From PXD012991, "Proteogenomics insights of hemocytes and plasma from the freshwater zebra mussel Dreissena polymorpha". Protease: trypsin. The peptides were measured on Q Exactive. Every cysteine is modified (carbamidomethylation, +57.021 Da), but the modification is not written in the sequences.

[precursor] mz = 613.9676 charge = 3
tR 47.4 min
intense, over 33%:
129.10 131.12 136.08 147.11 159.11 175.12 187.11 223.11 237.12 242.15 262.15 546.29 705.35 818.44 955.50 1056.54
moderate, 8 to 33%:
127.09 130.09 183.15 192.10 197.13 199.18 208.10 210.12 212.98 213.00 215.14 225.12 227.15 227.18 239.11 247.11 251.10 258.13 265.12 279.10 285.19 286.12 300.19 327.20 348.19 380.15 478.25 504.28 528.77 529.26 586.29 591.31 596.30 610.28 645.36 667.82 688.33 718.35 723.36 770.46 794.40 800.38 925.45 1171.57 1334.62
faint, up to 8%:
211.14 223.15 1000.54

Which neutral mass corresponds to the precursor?
1838.881 Da, from (m/z − 1.00728) × 3.

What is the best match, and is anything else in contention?
IQYTYDTHINSLESR
Confidence in the match: 99%
Alternatives: none close

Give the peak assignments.
175.12 y1, 262.15 y2, 504.28 y4, 591.31 y5, 705.35 y6, 818.44 y7, 955.50 y8, 478.25 y8++, 1056.54 y9, 528.77 y9++, 1171.57 y10, 586.29 y10++, 1334.62 y11, 667.82 y11++, 718.35 y12++, 242.15 b2, 688.33 y6-NH3, 225.12 b2-NH3, 237.12 int YT-CO, 239.11 int TH, 247.11 int YT-H2O, 251.10 int YD-CO, 265.12 int YT, 279.10 int YD, 380.15 int TYD, 136.08 imm(Y)

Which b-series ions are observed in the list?
b2.

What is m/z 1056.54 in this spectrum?
m/z 1056.54: y9, the last 9 residues (THINSLESR), charge 1+.